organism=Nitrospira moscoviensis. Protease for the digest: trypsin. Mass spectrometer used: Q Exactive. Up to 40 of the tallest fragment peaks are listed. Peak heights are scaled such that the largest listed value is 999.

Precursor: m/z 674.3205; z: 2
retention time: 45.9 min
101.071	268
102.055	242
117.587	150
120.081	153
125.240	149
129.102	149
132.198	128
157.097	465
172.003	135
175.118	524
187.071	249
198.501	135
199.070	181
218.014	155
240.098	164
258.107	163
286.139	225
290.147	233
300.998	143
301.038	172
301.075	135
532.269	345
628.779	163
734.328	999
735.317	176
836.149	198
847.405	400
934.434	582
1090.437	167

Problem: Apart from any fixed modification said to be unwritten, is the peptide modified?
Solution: No modification to report.

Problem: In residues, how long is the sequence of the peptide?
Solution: 12 residues.

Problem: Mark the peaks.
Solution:
- 175.118: y1 +R
- 290.147: y2 +D
- 532.269: y4 +LE
- 734.328: y6 +SD
- 847.405: y7 +L
- 934.434: y8 +S
- 157.097: b2 +VG
- 286.139: b3 +E
- 129.102: a2
- 187.071: internal GE
- 240.098: internal EQ-H2O
- 258.107: internal EQ
- 101.071: Q immonium
- 102.055: E immonium

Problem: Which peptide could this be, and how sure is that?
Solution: VGEQSLSDLEDR
How sure: 99%
Close rivals: none close

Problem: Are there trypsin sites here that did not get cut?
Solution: Zero.

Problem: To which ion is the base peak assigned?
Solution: m/z 734.328 is labelled y6, which refers to the last 6 residues (SDLEDR), charge 1+.

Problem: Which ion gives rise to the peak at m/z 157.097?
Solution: Ion b2 is the peak at m/z 157.097: the first 2 residues (VG), charge 1+.

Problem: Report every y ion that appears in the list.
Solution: y1, y2, y4, y6, y7 and y8.